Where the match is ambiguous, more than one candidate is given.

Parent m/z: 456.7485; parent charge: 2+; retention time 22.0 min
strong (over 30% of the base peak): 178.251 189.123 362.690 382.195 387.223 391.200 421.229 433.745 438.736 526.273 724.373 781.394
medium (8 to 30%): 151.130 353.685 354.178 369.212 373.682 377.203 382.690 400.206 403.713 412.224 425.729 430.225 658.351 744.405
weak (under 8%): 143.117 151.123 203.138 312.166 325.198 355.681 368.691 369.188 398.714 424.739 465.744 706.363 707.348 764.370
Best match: APRNSPTGL
P(correct): 0.99
Modifications: none; Chemical formula: C38H65N13O13; Precursor mass error: -0.0 ppm; Matched intensity: 68%; Backbone bonds with an ion: 7 of 8; From protein: Protein FAM193A (FAM193A, P78312); Location: 662-670; Species: Homo sapiens; Residues whose order the peaks leave open: N4-S5
Annotated peaks:
b7	724.373
b8^2+	391.200
b5	526.273
b8-H2O^2+	382.195
y4	387.223
b8	781.394
y2	189.123
y8^2+	421.229
b7^2+	362.690
b7-H2O^2+	353.685
b8-NH3^2+	382.690
y8-H2O^2+	412.224
y4-H2O	369.212
y7	744.405
b7-NH3^2+	354.178
b7-H2O	706.363
b6^2+	312.166
b7-NH3	707.348
b8-NH3	764.370
b3	325.198

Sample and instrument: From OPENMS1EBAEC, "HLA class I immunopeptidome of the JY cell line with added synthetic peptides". The sample was prepared from Homo sapiens. HLA class I immunopeptidome of the JY cell line was measured with synthetic tumor-associated peptides (TUMAPs) spiked in at different amounts. The design is a dilution series of the added peptides with triplicate runs per level. Sample details: strain: JY cell line. Protease treatment was omitted before the peptides were measured. Fragmentation mode: CID.